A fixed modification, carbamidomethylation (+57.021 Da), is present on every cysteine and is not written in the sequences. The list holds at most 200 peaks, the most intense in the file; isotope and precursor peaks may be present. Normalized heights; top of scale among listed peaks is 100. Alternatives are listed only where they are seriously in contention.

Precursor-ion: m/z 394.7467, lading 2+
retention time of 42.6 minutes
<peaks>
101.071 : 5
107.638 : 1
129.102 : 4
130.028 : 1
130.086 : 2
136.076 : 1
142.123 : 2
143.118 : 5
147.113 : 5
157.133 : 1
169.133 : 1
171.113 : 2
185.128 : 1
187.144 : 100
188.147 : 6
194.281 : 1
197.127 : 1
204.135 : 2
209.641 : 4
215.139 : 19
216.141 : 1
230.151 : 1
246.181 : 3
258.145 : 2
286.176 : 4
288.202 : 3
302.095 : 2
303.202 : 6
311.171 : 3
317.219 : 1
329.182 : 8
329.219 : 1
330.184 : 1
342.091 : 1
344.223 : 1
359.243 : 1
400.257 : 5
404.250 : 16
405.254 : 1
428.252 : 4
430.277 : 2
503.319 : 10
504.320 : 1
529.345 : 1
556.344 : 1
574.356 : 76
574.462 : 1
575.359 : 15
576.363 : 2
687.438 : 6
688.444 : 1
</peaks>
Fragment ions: 147.113 y1 +K | 246.181 y2 +V | 303.202 y3 +G | 404.250 y4 +T | 503.319 y5 +V | 574.356 y6 +A | 687.438 y7 +L | 344.223 y7^2 | 215.139 b2 +TL | 286.176 b3 +A | 129.102 y1-H2O | 130.086 y1-NH3 | 556.344 y6-H2O | 197.127 b2-H2O | 187.144 a2 | 143.118 AV-CO internal | 157.133 LA-CO internal | 171.113 AV internal | 185.128 LA internal | 258.145 VTG internal | 329.182 AVTG internal | 188.147 a2 iso1 | 216.141 b2 iso1 | 330.184 AVTG internal iso1 | 405.254 y4 iso1 | 504.320 y5 iso1 | 575.359 y6 iso1 | 576.363 y6 iso2 | 688.444 y7 iso1
Candidate peptides:
#1 TLAVTGVK	confident
PTMs: none
Monoisotopic mass: 787.4804 Da
Backbone bonds with an ion: 7 of 7
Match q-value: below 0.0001
Measured neutral mass: 787.479 Da
Order not shown by the fragments: none

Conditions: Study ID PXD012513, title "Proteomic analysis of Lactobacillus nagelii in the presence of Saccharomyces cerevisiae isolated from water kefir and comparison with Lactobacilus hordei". Sample details: organism: Liquorilactobacillus hordei; strain: TMW 1.1822; material: whole culture cells; treatment: none (single culture); time: 10 hour; medium: water kefir medium. Digestion was done with trypsin. These are HCD spectra acquired on Q Exactive HF.